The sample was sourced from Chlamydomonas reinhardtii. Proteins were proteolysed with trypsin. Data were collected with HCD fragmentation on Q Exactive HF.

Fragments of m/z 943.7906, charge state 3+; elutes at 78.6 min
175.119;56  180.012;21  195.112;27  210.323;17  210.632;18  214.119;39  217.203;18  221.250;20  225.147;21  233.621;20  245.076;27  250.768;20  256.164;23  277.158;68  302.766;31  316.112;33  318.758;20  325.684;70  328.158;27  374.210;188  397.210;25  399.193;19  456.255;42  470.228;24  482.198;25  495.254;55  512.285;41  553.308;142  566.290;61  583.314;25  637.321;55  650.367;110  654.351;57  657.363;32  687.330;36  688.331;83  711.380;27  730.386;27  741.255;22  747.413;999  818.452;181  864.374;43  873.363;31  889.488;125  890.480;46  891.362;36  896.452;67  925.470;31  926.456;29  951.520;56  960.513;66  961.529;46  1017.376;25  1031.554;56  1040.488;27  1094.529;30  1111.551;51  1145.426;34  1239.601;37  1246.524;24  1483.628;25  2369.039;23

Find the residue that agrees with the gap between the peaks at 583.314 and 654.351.
The separation is 71.037, consistent with alanine (A) at residue mass 71.037.

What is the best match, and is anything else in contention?
LAAANAAAGGGAGSAGADEDEAAAAAPPPPPSR [99%]

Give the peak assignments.
175.119: y1
195.112: int. PP
214.119: int. AAA
245.076: int. DE
256.164: b3
277.158: y5^2+
316.112: int. ADE
325.684: y6^2+
374.210: y7^2+
456.255: y4
495.254: b6-NH3
512.285: b6
553.308: y5
566.290: b7-NH3
583.314: b7
637.321: b8-NH3
650.367: y6
654.351: b8
711.380: b9
730.386: y7-NH3
747.413: y7
818.452: y8
889.488: y9
896.452: b12
960.513: y10
1031.554: y11
1094.529: b15-NH3
1111.551: b15
1239.601: b17